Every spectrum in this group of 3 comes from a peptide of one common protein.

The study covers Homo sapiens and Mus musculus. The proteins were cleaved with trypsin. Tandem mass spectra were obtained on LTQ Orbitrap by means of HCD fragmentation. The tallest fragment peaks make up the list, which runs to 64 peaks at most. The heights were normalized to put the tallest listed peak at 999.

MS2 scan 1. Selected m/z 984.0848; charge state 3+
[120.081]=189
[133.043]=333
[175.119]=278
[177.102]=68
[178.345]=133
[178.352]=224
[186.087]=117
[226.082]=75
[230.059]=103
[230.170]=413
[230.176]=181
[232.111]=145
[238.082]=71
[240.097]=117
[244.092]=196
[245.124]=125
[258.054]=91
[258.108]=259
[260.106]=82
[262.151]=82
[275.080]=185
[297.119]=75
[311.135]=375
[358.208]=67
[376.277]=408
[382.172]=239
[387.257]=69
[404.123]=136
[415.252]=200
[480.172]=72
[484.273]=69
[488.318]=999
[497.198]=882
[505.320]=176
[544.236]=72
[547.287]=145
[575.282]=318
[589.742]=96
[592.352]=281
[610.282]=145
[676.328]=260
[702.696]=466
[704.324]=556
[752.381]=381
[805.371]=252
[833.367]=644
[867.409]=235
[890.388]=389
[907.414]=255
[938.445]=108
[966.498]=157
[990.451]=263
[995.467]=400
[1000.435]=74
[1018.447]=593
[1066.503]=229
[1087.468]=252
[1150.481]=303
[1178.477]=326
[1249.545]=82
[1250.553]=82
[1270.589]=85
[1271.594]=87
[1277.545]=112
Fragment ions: 376.277 -> y(1) +K[+229.1629] | 505.320 -> y(2) +E | 592.352 -> y(3) +S | 752.381 -> y(4) +C[+57.0215] | 867.409 -> y(5) +D | 938.445 -> y(6) +A | 995.467 -> y(7) +G | 1066.503 -> y(8) +A | 1270.589 -> y(10) +GF | 415.252 -> b(2) +[+229.1629]-GQ | 575.282 -> b(3) +C[+57.0215] | 704.324 -> b(4) +E | 833.367 -> b(5) +E | 890.388 -> b(6) +G | 1018.447 -> b(7) +Q | 1178.477 -> b(8) +C[+57.0215] | 1277.545 -> b(9) +V | 1000.435 -> b(7)-H2O | 387.257 -> a(2) | 547.287 -> a(3) | 676.328 -> a(4) | 805.371 -> a(5) | 990.451 -> a(7) | 1150.481 -> a(8) | 1249.545 -> a(9) | 244.092 -> internal GAD | 404.123 -> internal C[+57.0215]NE | 120.081 -> immonium F | 133.043 -> immonium C(cam) | 230.170 -> tag ion | 1250.553 -> a(9) isotope | 1271.594 -> y(10) isotope
Top hit: [+229.1629]-GQC[+57.0215]EEGQC[+57.0215]VC[+57.0215]NEGFAGADC[+57.0215]SEK[+229.1629]
Est. probability: 99%

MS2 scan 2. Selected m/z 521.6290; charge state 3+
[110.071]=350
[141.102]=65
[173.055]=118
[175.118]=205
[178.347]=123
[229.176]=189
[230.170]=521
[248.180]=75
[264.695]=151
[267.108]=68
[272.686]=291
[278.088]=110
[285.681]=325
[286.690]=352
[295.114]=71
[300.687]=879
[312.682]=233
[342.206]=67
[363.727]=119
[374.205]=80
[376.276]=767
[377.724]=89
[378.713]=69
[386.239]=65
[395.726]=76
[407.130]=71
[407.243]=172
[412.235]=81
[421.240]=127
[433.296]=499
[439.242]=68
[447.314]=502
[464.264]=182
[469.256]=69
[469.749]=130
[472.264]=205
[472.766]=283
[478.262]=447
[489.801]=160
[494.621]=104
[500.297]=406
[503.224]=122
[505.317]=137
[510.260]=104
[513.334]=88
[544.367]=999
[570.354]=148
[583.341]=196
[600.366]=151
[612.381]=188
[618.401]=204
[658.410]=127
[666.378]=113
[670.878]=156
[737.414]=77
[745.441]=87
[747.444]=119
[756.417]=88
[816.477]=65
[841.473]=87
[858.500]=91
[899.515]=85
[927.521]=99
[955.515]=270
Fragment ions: 376.276 -> y(1) +K[+229.1629] | 447.314 -> y(2) +A | 544.367 -> y(3) +P | 272.686 -> y(3)++ | 658.410 -> y(4) +N | 745.441 -> y(5) +S | 816.477 -> y(6) +A | 600.366 -> b(3) +[+229.1629]-RVD | 300.687 -> b(3)++ | 374.205 -> b(4)++ +M[+15.9949] | 510.260 -> b(7)++ +ASN | 899.515 -> y(7)-CH4SO | 583.341 -> b(3)-NH3 | 841.473 -> b(6)-CH4SO | 955.515 -> b(7)-CH4SO | 500.297 -> precursor-CH4SO+++ | 230.170 -> tag ion
Top hit: [+229.1629]-RVDM[+15.9949]ASNPAK[+229.1629]
Est. probability: 99%

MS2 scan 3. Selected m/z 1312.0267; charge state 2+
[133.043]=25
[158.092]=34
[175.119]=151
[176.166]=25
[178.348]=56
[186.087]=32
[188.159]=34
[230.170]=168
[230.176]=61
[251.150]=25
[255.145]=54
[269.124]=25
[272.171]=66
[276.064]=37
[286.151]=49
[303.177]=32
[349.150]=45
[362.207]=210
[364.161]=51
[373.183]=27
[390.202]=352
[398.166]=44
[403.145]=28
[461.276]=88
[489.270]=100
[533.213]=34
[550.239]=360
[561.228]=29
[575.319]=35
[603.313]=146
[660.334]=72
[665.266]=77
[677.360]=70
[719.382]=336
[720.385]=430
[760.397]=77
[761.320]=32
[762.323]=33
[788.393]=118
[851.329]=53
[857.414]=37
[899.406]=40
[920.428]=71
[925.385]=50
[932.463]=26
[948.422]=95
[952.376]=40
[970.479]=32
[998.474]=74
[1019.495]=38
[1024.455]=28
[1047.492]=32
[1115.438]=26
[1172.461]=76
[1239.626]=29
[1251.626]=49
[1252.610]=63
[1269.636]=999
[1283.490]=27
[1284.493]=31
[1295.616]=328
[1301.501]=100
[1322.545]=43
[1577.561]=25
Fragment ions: 175.119 -> y(1) +R | 303.177 -> y(2) +Q | 550.239 -> y(4) +C[+57.0215]S | 665.266 -> y(5) +D | 851.329 -> y(7) +GE | 952.376 -> y(8) +T | 1115.438 -> y(9) +Y | 1172.461 -> y(10) +G | 1301.501 -> y(11) +E | 390.202 -> b(1) +[+229.1629]-C[+57.0215] | 489.270 -> b(2) +V | 603.313 -> b(3) +N | 660.334 -> b(4) +G | 788.393 -> b(5) +Q | 948.422 -> b(6) +C[+57.0215] | 1047.492 -> b(7) +V | 1322.545 -> b(9) +C[+57.0215]D | 158.092 -> y(1)-NH3 | 286.151 -> y(2)-NH3 | 373.183 -> y(3)-NH3 | 533.213 -> y(4)-NH3 | 1283.490 -> y(11)-H2O | 362.207 -> a(1) | 461.276 -> a(2) | 575.319 -> a(3) | 760.397 -> a(5) | 920.428 -> a(6) | 1019.495 -> a(7) | 403.145 -> internal TGED | 133.043 -> immonium C(cam) | 230.170 -> tag ion | 1284.493 -> y(11)-H2O isotope
Top hit: [+229.1629]-C[+57.0215]VNGQC[+57.0215]VC[+57.0215]DEGYTGEDC[+57.0215]SQR
Est. probability: 99%

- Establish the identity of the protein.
  Tenascin (Tnc, Q80YX1, Mus musculus).